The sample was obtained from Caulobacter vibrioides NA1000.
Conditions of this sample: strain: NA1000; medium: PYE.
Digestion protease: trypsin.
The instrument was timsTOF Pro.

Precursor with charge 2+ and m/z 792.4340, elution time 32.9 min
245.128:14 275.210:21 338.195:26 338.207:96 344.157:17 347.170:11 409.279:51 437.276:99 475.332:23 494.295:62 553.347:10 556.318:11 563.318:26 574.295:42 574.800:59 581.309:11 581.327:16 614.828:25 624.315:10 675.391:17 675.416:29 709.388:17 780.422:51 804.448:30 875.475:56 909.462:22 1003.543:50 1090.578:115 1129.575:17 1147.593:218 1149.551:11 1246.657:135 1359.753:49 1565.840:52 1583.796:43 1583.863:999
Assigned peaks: 275.210: y2 | 475.332: y4 | 675.391: y6 | 804.448: y7 | 875.475: y8 | 1003.543: y9 | 1090.578: y10 | 1147.593: y11 | 574.295: y11^2 | 1246.657: y12 | 1359.753: y13 | 338.207: b3 | 437.276: b4 | 494.295: b5 | 581.327: b6 | 709.388: b7 | 780.422: b8 | 909.462: b9 | 1129.575: y11-18 | 614.828: y12-18^2 | 563.318: b6-18 | 409.279: a4 | 1583.863: p | 344.157: internal GSQA | 574.800: y11^2 isotope
Leading candidate: [Gln->pyro-Glu]-QILVGSQAEAESIKK
ID confidence: tentative, 50%
Also possible: [Gln->pyro-Glu]-QIIVGSQAEAESIKK (tentative, 50%)